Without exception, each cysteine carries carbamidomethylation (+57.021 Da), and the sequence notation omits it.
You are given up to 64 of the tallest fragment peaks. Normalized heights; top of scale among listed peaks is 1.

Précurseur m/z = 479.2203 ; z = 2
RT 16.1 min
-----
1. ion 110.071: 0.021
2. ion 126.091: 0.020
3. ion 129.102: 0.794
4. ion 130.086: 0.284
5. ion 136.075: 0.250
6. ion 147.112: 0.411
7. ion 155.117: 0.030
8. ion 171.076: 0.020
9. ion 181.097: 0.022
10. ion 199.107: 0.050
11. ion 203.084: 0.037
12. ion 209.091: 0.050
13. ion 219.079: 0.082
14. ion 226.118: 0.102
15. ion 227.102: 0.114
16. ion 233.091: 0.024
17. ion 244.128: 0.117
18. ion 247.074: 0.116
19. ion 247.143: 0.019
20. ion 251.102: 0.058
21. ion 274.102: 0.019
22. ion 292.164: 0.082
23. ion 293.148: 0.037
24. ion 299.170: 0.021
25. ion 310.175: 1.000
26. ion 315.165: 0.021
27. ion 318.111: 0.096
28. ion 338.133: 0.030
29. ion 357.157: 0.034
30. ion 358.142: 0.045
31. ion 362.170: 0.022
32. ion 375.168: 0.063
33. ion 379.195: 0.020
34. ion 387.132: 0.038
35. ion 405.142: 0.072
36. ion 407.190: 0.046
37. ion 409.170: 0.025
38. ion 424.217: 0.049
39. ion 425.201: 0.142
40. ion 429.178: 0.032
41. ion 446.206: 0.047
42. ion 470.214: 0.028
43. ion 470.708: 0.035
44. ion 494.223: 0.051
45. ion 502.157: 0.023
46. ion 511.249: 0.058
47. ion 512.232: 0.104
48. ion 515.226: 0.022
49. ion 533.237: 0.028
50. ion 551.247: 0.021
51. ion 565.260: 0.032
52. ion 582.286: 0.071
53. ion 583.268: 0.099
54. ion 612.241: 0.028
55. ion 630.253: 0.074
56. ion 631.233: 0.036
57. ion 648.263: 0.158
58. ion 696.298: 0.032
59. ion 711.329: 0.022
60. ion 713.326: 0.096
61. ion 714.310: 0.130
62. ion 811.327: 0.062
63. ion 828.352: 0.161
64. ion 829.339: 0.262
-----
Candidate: KDMASN[+0.9840]YK
Chance of being right: 99%
Modifications: deamidation on N6; Chemical formula: C40H64N10O15S; Error: -1.3 ppm; Share of listed intensity explained: 84%; Bonds covered: 7 of 7; Residues whose order the peaks leave open: none
Annotated peaks:
-----
1. ion 110.071: 0.021 ?
2. ion 126.091: 0.020 ?
3. ion 129.102: 0.794 y1-H2O
4. ion 130.086: 0.284 y1-NH3
5. ion 136.075: 0.250 imm(Y)
6. ion 147.112: 0.411 y1
7. ion 155.117: 0.030 ?
8. ion 171.076: 0.020 ?
9. ion 181.097: 0.022 ?
10. ion 199.107: 0.050 ?
11. ion 203.084: 0.037 int(MA)
12. ion 209.091: 0.050 ?
13. ion 219.079: 0.082 int(DM-CO)
14. ion 226.118: 0.102 b2-H2O
15. ion 227.102: 0.114 b2-NH3
16. ion 233.091: 0.024 ?
17. ion 244.128: 0.117 b2
18. ion 247.074: 0.116 int(DM)
19. ion 247.143: 0.019 ?
20. ion 251.102: 0.058 ?
21. ion 274.102: 0.019 int(ASN[+0.9840])
22. ion 292.164: 0.082 y2-H2O
23. ion 293.148: 0.037 y2-NH3
24. ion 299.170: 0.021 ?
25. ion 310.175: 1.000 y2
26. ion 315.165: 0.021 ?
27. ion 318.111: 0.096 int(DMA)
28. ion 338.133: 0.030 ?
29. ion 357.157: 0.034 b3-H2O
30. ion 358.142: 0.045 b3-NH3
31. ion 362.170: 0.022 ?
32. ion 375.168: 0.063 b3
33. ion 379.195: 0.020 ?
34. ion 387.132: 0.038 ?
35. ion 405.142: 0.072 int(DMAS)
36. ion 407.190: 0.046 y3-H2O
37. ion 409.170: 0.025 ?
38. ion 424.217: 0.049 ?
39. ion 425.201: 0.142 y3
40. ion 429.178: 0.032 b4-NH3
41. ion 446.206: 0.047 b4
42. ion 470.214: 0.028 parent-H2O++
43. ion 470.708: 0.035 parent-NH3++
44. ion 494.223: 0.051 y4-H2O
45. ion 502.157: 0.023 ?
46. ion 511.249: 0.058 ?
47. ion 512.232: 0.104 y4
48. ion 515.226: 0.022 b5-H2O
49. ion 533.237: 0.028 b5
50. ion 551.247: 0.021 ?
51. ion 565.260: 0.032 y5-H2O
52. ion 582.286: 0.071 ?
53. ion 583.268: 0.099 y5
54. ion 612.241: 0.028 ?
55. ion 630.253: 0.074 b6-H2O
56. ion 631.233: 0.036 b6-NH3
57. ion 648.263: 0.158 b6
58. ion 696.298: 0.032 y6-H2O
59. ion 711.329: 0.022 ?
60. ion 713.326: 0.096 ?
61. ion 714.310: 0.130 y6
62. ion 811.327: 0.062 b7
63. ion 828.352: 0.161 ?
64. ion 829.339: 0.262 y7
-----

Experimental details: The sample under study is from Homo sapiens. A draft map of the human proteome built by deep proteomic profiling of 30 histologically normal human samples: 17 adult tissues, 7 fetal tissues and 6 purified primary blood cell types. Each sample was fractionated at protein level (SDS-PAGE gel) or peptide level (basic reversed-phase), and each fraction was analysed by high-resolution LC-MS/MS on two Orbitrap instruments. Sample conditions: clinical group: histologically normal; time: adult; material: heart; extract: SDS-PAGE gel protein fractionation; method: gel fractionation, LTQ Orbitrap Elite; fraction: 19. Digestion protease: trypsin. Fragmentation | HCD.